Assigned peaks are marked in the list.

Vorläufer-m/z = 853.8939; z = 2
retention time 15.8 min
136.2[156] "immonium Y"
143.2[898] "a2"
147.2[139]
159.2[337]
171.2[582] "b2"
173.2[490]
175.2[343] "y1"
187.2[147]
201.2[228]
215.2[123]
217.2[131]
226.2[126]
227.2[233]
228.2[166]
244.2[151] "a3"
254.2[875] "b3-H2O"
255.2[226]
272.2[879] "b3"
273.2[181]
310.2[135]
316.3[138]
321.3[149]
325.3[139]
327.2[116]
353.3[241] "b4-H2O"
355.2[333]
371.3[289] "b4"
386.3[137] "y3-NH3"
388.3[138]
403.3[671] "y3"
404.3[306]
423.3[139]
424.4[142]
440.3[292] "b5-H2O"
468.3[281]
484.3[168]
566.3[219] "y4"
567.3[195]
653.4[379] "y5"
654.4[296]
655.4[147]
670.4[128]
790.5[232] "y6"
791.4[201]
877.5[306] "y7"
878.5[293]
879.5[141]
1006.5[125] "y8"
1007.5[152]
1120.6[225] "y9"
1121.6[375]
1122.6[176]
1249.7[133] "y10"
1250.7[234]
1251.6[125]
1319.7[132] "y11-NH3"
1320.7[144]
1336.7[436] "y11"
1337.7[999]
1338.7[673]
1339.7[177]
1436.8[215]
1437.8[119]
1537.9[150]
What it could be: {"GITVSENESHSYPMR": "99%"}
Modified residues: none
Monoisotopic mass: 1705.7730 Da
Mass error: +0.2 ppm
Bond coverage: 12 of 14
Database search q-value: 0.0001
Protein match: Larval-specific very high density lipoprotein precursor (726182, A0A7M6UWP8)
Protein positions: 1431-1445
Precursor neutral mass: 1705.773 Da
Order taken from the database: G1-I2, P13-M14

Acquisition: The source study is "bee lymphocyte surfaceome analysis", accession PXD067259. Species: Apis mellifera. enzyme=trypsin. Data were collected with HCD fragmentation on Orbitrap Exploris 240. Fragment masses are of low resolution, good to about 0.5 m/z.